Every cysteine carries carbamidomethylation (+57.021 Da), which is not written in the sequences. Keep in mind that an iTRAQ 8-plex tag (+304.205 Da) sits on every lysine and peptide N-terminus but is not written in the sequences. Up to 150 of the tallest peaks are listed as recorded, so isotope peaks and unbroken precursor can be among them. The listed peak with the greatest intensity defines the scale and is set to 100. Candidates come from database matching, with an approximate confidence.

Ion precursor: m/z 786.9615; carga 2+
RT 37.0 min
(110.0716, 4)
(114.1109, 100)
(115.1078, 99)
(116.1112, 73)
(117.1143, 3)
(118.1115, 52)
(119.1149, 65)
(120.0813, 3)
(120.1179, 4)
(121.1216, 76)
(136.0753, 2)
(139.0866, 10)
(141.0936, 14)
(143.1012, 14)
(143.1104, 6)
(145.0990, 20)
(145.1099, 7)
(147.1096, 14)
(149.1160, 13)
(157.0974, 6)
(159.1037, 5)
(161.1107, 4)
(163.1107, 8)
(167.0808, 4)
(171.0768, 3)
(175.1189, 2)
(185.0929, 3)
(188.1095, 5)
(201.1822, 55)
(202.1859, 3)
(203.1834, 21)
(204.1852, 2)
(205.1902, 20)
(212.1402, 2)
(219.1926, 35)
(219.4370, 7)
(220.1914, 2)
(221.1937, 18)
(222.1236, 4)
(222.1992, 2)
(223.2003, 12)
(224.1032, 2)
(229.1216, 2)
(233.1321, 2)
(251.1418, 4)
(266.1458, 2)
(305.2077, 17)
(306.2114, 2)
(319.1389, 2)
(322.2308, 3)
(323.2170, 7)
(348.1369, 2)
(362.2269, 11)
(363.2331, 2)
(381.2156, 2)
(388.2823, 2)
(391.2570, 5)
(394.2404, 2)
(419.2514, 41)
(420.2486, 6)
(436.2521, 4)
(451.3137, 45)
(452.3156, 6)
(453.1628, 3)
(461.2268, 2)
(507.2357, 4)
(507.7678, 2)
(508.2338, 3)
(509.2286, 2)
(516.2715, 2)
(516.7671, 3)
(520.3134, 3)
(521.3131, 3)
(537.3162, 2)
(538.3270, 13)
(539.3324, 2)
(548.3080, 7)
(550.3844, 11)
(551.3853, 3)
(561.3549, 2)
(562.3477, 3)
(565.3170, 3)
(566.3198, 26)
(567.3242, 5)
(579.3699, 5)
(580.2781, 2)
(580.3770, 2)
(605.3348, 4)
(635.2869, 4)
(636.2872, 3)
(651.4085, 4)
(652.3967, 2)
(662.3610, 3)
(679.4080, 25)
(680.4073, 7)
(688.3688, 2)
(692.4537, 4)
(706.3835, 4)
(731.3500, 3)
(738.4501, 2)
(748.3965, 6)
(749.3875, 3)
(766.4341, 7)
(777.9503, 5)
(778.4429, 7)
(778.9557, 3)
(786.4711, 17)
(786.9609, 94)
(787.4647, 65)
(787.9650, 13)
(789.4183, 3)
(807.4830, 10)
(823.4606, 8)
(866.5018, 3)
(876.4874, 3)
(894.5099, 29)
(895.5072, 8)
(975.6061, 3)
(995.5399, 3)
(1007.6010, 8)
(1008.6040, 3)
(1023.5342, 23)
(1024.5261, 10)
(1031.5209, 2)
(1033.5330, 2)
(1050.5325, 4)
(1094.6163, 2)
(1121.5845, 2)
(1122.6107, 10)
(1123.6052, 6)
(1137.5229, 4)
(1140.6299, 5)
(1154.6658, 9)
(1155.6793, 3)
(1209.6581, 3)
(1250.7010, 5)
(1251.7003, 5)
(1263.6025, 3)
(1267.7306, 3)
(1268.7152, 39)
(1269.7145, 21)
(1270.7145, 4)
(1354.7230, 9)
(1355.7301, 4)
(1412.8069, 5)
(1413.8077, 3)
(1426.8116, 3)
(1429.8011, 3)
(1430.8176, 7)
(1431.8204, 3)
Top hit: NFLSGAEVK
Reliability: high
Mods: only the fixed ones; Monoisotopic mass: 1571.9133 Da; Cleavages seen: 8 of 8; Protein match: Protein mesh (C7M84_003489, A0A423TMW9); Observed mass: 1571.908 Da; Peptide ends: one end was not made by the enzyme; Residues whose order the peaks leave open: none
Marked peaks:
y1: 451.3137
y2: 550.3844
y5: 807.4830
y7: 1007.6010
y8: 1154.6658
b1: 419.2514
b2: 566.3198
b3: 679.4080
b4: 766.4341
b5: 823.4606
b6: 894.5099
b7: 1023.5342
b8: 1122.6107
b2-H2O: 548.3080
b6-H2O: 876.4874
a1: 391.2570
a2: 538.3270
a3: 651.4085
a6: 866.5018
a7: 995.5399
parent-H2O++: 777.9503
parent-NH3++: 778.4429
parent++: 786.9609
tag reporter: 114.1109
tag reporter: 115.1078
tag reporter: 116.1112
tag reporter: 117.1143
tag reporter: 118.1115
tag reporter: 119.1149
tag reporter: 120.1179
tag reporter: 121.1216
y1 iso1: 452.3156
a2 iso1: 539.3324
y2 iso1: 551.3853
b2 iso1: 567.3242
b3 iso1: 680.4073
parent++ iso1: 787.4647
parent++ iso2: 787.9650
b6 iso1: 895.5072
y7 iso1: 1008.6040
b8 iso1: 1123.6052
y8 iso1: 1155.6793

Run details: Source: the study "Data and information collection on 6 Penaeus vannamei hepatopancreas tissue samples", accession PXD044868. Species: Penaeus vannamei. Sample conditions: material: hepatopancreas; treatment: white spot syndrome virus infection; time: 12 h post infection. Digestion: trypsin. The mass spectrometer used for acquisition was Q Exactive HF.